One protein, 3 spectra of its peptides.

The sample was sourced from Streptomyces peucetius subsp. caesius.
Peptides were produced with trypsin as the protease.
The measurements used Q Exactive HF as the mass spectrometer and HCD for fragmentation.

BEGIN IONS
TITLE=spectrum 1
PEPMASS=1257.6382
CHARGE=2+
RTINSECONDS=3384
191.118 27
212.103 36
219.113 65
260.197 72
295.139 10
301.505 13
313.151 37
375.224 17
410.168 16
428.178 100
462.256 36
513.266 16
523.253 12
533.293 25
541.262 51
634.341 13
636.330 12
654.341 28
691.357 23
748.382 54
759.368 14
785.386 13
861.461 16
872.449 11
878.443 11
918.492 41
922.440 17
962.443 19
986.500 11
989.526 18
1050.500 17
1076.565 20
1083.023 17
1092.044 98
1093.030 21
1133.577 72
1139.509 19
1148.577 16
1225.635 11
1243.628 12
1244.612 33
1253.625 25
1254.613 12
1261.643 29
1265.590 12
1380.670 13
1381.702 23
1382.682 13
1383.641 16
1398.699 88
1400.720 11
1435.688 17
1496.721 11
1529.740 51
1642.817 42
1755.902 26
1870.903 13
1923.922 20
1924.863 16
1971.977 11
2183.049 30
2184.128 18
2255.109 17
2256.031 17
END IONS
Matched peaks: 260.197 y2 +IK; 375.224 y3 +D; 462.256 y4 +S; 533.293 y5 +A; 634.341 y6 +T; 691.357 y7 +G; 748.382 y8 +G; 861.461 y9 +L; 918.492 y10 +G; 989.526 y11 +A; 1076.565 y12 +S; 1133.577 y13 +G; 1261.643 y14 +Q; 1398.699 y15 +H; 1529.740 y16 +M; 1642.817 y17 +L; 1755.902 y18 +I; 878.443 y18 2+; 1870.903 y19 +D; 1971.977 y20 +T; 986.500 y20 2+; 2183.049 y22 +PN; 1092.044 y22 2+; 1148.577 y23 2+ +L; 219.113 b2 +FA; 759.368 b7; 872.449 b8 +I; 1253.625 b11 +LMH; 1381.702 b12 +Q; 2255.109 b23; 1243.628 y14-H2O; 1244.612 y14-NH3; 1380.670 y15-H2O; 1083.023 y22-H2O 2+; 191.118 a2; 1225.635 a11; 212.103 internal-PN; 295.139 internal-PNT-H2O; 313.151 internal-PNT; 428.178 internal-PNTD; 541.262 internal-PNTDI; 654.341 internal-PNTDIL
Sequence: FALPNTDILMHQGSAGLGGTASDIK (0.99)

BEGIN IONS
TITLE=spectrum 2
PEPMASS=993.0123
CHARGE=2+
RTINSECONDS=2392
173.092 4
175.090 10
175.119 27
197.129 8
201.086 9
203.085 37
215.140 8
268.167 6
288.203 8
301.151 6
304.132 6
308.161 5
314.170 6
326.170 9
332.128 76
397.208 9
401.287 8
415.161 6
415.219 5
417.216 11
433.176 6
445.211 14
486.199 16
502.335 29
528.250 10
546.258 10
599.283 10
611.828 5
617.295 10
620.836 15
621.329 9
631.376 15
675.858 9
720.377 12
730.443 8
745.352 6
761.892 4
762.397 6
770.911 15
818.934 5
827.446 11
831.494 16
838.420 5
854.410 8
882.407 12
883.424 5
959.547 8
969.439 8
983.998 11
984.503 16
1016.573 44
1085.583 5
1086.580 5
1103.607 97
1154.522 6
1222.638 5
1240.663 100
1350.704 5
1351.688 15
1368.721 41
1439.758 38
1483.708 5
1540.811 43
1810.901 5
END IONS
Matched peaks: 175.119 y1 +R; 288.203 y2 +I; 401.287 y3 +I; 502.335 y4 +T; 631.376 y5 +E; 730.443 y6 +V; 831.494 y7 +T; 959.547 y8 +Q; 1016.573 y9 +G; 1103.607 y10 +S; 1240.663 y11 +H; 620.836 y11 2+; 1368.721 y12 +Q; 1439.758 y13 +A; 720.377 y13 2+; 1540.811 y14 +T; 770.911 y14 2+; 827.446 y15 2+ +I; 203.085 b2 +MA; 332.128 b3 +E; 445.211 b4 +I; 546.258 b5 +T; 617.295 b6 +A; 745.352 b7 +Q; 882.407 b8 +H; 969.439 b9 +S; 1154.522 b11 +GQ; 1810.901 b17; 1085.583 y10-H2O; 1086.580 y10-NH3; 1222.638 y11-H2O; 611.828 y11-H2O 2+; 1350.704 y12-H2O; 1351.688 y12-NH3; 675.858 y12-H2O 2+; 761.892 y14-H2O 2+; 762.397 y14-NH3 2+; 818.934 y15-NH3 2+; 528.250 b5-H2O; 599.283 b6-H2O; 175.090 a2; 304.132 a3; 417.216 a4; 983.998 prec-H2O 2+; 984.503 prec-NH3 2+; 173.092 internal-TA; 197.129 internal-IT-H2O; 201.086 internal-AE; 215.140 internal-IT; 301.151 internal-TAQ; 314.170 internal-AEI; 415.219 internal-AEIT
Sequence: MAEITAQHSGQTVETIIR (0.99)

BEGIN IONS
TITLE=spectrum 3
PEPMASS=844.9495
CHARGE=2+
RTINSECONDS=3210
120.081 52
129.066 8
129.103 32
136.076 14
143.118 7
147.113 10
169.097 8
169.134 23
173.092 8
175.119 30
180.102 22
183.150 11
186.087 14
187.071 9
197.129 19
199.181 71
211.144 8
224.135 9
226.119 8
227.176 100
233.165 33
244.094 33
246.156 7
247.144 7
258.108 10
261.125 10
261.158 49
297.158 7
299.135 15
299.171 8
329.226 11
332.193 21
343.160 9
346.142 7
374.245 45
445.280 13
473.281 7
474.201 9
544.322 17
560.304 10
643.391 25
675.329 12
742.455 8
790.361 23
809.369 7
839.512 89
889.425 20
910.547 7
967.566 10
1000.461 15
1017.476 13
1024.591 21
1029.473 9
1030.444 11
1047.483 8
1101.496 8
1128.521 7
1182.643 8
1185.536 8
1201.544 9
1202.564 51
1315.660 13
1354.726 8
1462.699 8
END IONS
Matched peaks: 147.113 y1 +K; 261.158 y2 +N; 332.193 y3 +A; 445.280 y4 +I; 560.304 y5 +D; 675.329 y6 +D; 790.361 y7 +D; 889.425 y8 +V; 1017.476 y9 +Q; 1202.564 y11 +GQ; 1315.660 y12 +L; 1462.699 y13 +F; 227.176 b2 +II; 374.245 b3 +F; 129.103 y1-H2O; 1000.461 y9-NH3; 1128.521 y10-NH3; 1185.536 y11-NH3; 199.181 a2; 186.087 internal-GQ; 299.171 internal-LGQ; 343.160 internal-QVD; 120.081 imm(F)
Sequence: IIFLGQQVDDDIANK (0.99)

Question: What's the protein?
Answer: ATP-dependent Clp protease proteolytic subunit (clpP, A0ABY6IHH4).

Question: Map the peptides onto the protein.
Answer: IIFLGQQVDDDIANK (27-41), FALPNTDILMHQGSAGLGGTASDIK (110-134), MAEITAQHSGQTVETIIR (147-164).

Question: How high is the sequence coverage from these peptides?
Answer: 29% coverage, from 58 of 201 residues.